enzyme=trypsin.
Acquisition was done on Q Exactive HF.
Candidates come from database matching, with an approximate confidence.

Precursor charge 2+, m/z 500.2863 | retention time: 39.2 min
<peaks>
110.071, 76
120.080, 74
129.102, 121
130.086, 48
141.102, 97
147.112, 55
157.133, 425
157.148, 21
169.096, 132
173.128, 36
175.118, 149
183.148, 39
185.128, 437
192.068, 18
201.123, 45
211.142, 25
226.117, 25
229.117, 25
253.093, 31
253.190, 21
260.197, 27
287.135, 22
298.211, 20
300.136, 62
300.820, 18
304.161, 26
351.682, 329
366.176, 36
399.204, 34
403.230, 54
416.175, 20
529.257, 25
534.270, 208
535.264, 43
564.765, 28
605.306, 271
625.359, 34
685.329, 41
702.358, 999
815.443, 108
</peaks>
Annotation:
141.102: internal PA-CO
157.133: a2
169.096: internal PA
175.118: y1
183.148: internal LP-CO
185.128: b2
201.123: internal VE-CO
211.142: internal LP
229.117: internal VE
287.135: y2-NH3
298.211: b3
300.136: internal PAM
304.161: y2
351.682: y6^2
399.204: internal PAMV
403.230: y3
534.270: y4
605.306: y5
685.329: y6-NH3
702.358: y6
815.443: y7
Top candidate: ALLPAMVER
Probability correct: 99%
Modified residues: none
Share of listed intensity explained: 82%
Bond coverage: 7 of 8
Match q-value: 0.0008
Observed mass: 998.558 Da